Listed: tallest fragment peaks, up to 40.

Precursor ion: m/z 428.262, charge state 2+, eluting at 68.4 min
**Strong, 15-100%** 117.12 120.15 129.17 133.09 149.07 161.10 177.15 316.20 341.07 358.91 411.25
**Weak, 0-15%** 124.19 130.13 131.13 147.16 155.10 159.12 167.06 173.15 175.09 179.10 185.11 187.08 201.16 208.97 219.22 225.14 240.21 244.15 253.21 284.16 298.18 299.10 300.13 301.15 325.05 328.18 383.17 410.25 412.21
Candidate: KDRPLAR
Conf.: 0.60
Measured neutral mass: 854.509 Da
Annotation: 175.09 -> y1, 244.15 -> b2, 341.07 -> y3-H2O or b6(2+), 383.17 -> b3-NH3

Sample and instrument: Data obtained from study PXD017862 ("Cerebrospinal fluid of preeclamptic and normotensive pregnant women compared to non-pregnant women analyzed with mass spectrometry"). The material is from Homo sapiens. Experimental condition: material: cerebrospinal fluid. The proteins underwent trypsin digestion. Recorded on Orbitrap Fusion Lumos. MS2 resolution: low (0.5 m/z tolerance).